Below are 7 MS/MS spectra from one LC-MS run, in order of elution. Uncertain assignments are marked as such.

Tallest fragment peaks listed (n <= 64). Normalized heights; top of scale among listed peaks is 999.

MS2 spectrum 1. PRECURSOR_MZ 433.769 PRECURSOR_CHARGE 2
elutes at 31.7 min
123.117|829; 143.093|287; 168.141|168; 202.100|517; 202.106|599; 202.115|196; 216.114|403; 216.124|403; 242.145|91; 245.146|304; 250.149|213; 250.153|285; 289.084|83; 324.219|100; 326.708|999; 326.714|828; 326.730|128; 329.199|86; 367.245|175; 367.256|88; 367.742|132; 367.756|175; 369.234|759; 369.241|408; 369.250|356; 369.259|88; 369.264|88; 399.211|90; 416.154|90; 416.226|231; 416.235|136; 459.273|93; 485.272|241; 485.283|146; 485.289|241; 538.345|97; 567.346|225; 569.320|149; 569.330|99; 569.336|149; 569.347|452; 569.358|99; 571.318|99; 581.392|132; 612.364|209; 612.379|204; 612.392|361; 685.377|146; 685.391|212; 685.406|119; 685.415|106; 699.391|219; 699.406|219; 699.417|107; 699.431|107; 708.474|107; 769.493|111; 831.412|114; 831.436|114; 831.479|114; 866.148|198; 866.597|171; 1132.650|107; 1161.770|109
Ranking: no peptide assigned
Neutral mass: 865.523 Da

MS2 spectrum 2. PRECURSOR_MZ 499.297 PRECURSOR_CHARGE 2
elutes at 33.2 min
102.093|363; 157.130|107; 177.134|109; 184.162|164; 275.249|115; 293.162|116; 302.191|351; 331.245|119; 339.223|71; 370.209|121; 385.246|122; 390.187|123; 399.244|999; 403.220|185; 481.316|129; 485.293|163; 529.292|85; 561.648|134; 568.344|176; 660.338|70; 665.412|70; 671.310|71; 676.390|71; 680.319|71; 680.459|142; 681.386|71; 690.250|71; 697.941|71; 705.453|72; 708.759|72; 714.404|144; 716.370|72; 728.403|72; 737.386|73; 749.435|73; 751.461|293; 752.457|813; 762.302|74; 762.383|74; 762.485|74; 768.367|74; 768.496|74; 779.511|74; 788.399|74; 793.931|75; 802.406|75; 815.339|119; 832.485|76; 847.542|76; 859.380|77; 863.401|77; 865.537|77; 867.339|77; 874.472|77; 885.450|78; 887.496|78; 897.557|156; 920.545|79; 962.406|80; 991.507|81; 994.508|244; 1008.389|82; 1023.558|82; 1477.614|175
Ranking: not identified
Neutral mass: 996.579 Da

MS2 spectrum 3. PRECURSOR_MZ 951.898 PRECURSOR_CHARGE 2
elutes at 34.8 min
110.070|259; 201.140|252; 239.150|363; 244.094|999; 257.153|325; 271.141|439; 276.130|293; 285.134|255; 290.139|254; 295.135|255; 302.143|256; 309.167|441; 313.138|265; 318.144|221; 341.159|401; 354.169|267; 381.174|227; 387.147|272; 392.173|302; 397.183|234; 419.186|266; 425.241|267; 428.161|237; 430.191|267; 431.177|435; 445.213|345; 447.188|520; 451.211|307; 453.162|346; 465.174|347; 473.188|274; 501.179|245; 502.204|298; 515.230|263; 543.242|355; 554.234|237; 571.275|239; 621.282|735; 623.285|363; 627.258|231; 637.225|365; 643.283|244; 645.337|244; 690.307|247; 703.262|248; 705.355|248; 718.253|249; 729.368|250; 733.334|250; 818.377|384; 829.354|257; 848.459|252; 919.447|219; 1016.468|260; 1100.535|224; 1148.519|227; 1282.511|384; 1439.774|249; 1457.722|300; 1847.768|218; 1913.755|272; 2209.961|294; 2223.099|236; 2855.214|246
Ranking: unassigned
Neutral mass: 1901.781 Da

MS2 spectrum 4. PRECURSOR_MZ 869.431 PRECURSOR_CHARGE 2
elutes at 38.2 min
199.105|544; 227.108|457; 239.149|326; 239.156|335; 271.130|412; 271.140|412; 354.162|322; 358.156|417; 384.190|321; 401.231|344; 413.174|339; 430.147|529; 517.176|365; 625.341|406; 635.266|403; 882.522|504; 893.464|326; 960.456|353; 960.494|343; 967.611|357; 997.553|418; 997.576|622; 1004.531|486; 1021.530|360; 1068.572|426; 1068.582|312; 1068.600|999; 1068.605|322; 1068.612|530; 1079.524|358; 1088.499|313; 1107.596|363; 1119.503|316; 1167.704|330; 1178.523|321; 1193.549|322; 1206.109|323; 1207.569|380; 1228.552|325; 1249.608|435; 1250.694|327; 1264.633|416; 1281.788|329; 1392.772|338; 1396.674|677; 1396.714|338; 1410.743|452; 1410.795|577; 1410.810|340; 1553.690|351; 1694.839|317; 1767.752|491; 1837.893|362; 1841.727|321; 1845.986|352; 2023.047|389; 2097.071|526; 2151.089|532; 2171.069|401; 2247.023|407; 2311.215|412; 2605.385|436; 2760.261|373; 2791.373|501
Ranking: no reliable match
Neutral mass: 1736.847 Da

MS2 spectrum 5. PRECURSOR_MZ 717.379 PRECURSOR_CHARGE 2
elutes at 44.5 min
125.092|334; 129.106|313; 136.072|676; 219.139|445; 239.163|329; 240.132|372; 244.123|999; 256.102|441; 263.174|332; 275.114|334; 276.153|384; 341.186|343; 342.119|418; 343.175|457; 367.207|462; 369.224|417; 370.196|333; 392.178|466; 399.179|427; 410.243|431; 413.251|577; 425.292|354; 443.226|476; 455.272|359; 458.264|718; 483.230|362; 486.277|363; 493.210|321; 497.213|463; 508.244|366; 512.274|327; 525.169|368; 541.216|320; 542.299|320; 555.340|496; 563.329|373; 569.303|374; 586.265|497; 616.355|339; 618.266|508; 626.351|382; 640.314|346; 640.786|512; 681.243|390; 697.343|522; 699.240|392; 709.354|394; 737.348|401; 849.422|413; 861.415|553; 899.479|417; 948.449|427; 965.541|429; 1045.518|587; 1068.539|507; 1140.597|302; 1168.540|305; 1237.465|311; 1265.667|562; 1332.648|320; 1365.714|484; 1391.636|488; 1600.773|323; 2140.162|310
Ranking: no reliable match
Neutral mass: 1432.743 Da

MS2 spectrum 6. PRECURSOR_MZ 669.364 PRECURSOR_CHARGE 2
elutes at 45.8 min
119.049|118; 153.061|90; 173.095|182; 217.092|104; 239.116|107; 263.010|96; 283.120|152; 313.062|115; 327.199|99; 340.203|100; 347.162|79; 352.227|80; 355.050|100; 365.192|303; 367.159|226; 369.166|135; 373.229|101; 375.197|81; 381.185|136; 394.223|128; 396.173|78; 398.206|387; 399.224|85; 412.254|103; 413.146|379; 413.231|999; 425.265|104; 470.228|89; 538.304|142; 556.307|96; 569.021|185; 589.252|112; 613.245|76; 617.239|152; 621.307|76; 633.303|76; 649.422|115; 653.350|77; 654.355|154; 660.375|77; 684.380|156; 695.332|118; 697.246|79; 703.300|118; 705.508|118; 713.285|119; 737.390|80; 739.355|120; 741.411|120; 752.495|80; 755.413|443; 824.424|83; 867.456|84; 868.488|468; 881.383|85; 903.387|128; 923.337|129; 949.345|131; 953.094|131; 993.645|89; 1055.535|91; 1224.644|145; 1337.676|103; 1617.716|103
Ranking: unassigned
Neutral mass: 1336.713 Da

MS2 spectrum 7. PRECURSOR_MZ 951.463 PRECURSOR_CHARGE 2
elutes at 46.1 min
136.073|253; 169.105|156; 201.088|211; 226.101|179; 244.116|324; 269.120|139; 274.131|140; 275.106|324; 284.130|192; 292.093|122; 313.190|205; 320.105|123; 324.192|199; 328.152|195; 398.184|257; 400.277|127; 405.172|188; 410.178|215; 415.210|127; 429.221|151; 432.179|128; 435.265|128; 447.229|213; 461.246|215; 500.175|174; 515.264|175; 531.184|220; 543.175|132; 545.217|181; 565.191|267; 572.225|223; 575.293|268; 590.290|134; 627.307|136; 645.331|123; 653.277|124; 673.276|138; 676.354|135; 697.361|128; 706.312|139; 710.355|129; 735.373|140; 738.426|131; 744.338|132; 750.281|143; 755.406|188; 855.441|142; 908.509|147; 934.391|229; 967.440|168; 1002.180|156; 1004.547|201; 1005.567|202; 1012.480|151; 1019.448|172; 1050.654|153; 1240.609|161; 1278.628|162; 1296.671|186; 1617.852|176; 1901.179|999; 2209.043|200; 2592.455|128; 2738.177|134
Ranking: unknown
Neutral mass: 1900.911 Da

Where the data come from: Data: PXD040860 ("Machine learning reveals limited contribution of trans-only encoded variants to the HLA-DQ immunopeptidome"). The material is from Homo sapiens. Measurement was carried out with no protease digestion. Acquired on TripleTOF 5600.